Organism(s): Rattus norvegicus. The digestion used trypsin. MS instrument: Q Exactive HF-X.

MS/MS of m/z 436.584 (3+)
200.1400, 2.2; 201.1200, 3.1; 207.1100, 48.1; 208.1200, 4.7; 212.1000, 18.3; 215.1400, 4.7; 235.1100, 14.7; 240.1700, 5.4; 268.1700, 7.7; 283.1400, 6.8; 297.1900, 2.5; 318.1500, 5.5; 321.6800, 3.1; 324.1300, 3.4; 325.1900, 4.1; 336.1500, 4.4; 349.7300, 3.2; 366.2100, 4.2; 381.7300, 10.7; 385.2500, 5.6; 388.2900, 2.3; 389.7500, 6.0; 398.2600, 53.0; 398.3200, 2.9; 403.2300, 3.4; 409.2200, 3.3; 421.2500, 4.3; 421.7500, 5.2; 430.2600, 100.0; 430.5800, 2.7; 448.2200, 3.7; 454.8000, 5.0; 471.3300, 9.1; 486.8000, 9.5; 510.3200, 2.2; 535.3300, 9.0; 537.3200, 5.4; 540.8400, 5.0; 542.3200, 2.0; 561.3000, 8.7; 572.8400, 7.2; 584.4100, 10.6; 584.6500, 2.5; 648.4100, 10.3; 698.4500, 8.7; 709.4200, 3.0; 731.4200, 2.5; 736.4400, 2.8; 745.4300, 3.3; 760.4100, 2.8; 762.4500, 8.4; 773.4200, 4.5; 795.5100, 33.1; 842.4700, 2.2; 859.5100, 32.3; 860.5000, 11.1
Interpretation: YATLPNIM(+15.99)K(+42.05)AK [0.85]
Theoretical neutral mass: 1306.7319 Da
Precursor neutral mass: 1306.730 Da
Order not shown by the fragments: K9-K11
Marked peaks:
200.14 → y2-H2O
201.12 → y2-NH3
207.11 → a2
215.14 → int TL
235.11 → b2
268.17 → y4^2
318.15 → b3-H2O
336.15 → b3
349.73 → y6-CH4SO^2
381.73 → y6^2
388.29 → y3
398.26 → y7-CH4SO^2
421.75 → y7-NH3^2
430.26 → y7^2
430.58 → prec-H2O^3
454.80 → y8-CH4SO^2
471.33 → y4-CH4SO
486.80 → y8^2
535.33 → y4
537.32 → y9^2
540.84 → y10-CH4SO^2
572.84 → y10^2
584.41 → y5-CH4SO
648.41 → y5
745.43 → y6-NH3
762.45 → y6
773.42 → b7
795.51 → y7-CH4SO
842.47 → y7-NH3
859.51 → y7